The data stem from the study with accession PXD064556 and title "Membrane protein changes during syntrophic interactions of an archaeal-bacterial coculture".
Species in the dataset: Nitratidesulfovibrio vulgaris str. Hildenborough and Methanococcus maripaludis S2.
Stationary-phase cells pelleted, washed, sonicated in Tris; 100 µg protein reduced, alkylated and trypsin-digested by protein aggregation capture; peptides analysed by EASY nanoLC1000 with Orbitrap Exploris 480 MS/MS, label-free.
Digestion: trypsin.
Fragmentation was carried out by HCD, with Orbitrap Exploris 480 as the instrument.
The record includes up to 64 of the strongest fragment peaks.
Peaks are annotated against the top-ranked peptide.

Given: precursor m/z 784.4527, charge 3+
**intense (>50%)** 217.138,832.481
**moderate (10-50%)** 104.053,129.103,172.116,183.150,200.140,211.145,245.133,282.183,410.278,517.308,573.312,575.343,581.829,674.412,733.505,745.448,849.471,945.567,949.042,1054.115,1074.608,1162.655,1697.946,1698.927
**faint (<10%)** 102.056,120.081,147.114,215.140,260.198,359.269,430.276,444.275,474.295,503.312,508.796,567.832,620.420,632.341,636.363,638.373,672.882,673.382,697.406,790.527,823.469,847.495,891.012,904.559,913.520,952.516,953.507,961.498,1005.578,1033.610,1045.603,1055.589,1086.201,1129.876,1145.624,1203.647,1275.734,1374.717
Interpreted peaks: 102.056 = immonium E, 104.053 = immonium M, 129.103 = y1-H2O, 147.114 = y1, 183.150 = int IP-CO, 200.140 = int AK, 211.145 = int IP, 217.138 = a2, 245.133 = b2, 260.198 = y2, 282.183 = int PIA, 359.269 = y3, 410.278 = int PIAK, 474.295 = y4, 575.343 = y5, 620.420 = int PIAKPI, 674.412 = y6, 745.448 = y7, 832.481 = y8, 849.471 = y16 2+, 913.520 = y17 2+, 945.567 = y9, 949.042 = y18 2+, 1005.578 = y19 2+, 1045.603 = y20-NH3 2+, 1054.115 = y20 2+, 1074.608 = y10, 1203.647 = y11, 1374.717 = y13, 1697.946 = y16
First choice: MIPIAKPILGNEEISAVTDVLK
ID confidence: 0.99
Calculated monoisotopic mass: 2350.3182 Da
Precursor error: +7.7 ppm
Intensity explained: 68%
Bonds covered: 17 of 21
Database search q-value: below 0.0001
Order taken from the database: M1-I2, P7-L9, G10-N11